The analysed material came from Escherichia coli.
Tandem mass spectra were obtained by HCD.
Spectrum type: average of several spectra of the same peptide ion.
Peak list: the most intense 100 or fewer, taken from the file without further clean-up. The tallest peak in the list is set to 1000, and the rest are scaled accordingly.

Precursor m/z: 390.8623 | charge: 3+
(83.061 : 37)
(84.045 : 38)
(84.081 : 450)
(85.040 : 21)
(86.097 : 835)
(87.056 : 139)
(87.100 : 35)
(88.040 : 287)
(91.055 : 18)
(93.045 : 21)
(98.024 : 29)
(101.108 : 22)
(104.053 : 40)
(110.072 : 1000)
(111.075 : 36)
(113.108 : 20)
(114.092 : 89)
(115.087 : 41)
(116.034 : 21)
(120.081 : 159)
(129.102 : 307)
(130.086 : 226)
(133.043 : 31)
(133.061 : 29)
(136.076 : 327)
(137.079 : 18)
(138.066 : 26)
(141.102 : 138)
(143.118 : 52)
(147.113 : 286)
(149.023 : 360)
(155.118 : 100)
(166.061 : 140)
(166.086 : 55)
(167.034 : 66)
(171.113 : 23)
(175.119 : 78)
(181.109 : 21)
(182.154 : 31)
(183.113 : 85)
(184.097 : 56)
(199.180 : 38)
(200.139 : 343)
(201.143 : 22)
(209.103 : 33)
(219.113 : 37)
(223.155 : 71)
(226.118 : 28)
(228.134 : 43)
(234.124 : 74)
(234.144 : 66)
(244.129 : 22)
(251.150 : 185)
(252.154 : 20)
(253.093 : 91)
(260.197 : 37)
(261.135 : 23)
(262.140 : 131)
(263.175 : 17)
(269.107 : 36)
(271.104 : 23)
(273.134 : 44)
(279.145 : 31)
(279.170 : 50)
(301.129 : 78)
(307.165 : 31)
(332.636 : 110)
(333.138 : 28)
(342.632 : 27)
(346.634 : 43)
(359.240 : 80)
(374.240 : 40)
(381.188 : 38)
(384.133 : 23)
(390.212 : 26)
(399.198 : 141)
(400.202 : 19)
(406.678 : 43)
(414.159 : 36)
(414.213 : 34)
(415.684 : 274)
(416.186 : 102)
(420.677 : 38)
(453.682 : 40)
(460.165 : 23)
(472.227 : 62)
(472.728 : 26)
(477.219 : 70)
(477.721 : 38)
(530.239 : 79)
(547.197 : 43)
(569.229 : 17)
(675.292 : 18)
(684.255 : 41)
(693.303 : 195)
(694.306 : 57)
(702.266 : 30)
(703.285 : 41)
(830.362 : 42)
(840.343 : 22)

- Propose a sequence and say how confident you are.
  NIIHYMHDK
Posterior probability: 0.99

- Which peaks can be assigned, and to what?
  y1 at 147.113; y2 at 262.140; y3 at 399.198; y4 at 530.239; y5 at 693.303; y6 at 830.362; y6^2+ at 415.684; y7^2+ at 472.227; b2 at 228.134; y1-H2O at 129.102; y1-NH3 at 130.086; y2-H2O at 244.129; y3-H2O at 381.188; y5-H2O at 675.292; y6-H2O^2+ at 406.678; a1 at 87.056; a2 at 200.139; internal IH-CO at 223.155; internal IH at 251.150; internal HD at 253.093; internal MH at 269.107; internal HY-CO at 273.134; internal HY at 301.129; internal MHD at 384.133; internal IHY at 414.213; internal YMHD at 547.197; internal HYMH at 569.229; Imm-K-NH3 at 84.081; Imm-L/I at 86.097; Imm-D at 88.040; Imm-K at 101.108; Imm-M at 104.053; Imm-H at 110.072; Imm-Y at 136.076; Imm-L/I isotope at 87.100; Imm-H isotope at 111.075; Imm-Y isotope at 137.079; a2 isotope at 201.143; internal IH isotope at 252.154; y3 isotope at 400.202; y6^2+ isotope at 416.186; y7^2+ isotope at 472.728; y5 isotope at 694.306

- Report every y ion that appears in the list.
  y1, y2, y3, y4, y5, y6 and y7.